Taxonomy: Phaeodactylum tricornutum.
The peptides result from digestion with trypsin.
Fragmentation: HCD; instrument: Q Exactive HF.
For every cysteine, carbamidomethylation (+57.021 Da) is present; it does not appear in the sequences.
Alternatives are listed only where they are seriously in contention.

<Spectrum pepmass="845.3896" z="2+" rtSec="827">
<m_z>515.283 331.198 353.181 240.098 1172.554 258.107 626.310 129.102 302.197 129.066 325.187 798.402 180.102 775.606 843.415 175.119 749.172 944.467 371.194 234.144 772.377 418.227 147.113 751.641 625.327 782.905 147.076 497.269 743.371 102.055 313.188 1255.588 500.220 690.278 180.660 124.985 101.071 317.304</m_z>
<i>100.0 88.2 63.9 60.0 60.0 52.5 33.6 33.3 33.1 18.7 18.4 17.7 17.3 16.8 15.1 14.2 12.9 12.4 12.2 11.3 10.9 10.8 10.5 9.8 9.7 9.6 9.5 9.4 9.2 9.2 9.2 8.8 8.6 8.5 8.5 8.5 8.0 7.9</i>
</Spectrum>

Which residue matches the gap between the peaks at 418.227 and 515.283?
It works out to 97.056, which fits proline (P) (residue mass 97.053).

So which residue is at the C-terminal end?
Lysine, symbol K.

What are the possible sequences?
EQLM(+15.99)GGNTAEQPSPSK (prob. 99%)

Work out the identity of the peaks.
101.071 = imm. Q, 102.055 = a1, 129.102 = y1-18, 147.113 = y1, 234.144 = y2, 240.098 = b2-18, 258.107 = b2, 313.188 = y3-18, 331.198 = y3, 353.181 = b3-18, 371.194 = b3, 418.227 = y4, 497.269 = y5-18, 500.220 = b4-18, 515.283 = y5, 625.327 = y6-18, 626.310 = y6-17, 772.377 = y7, 843.415 = y8, 944.467 = y9, 1172.554 = y12, 1255.588 = y13-64

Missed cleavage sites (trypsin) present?
None present.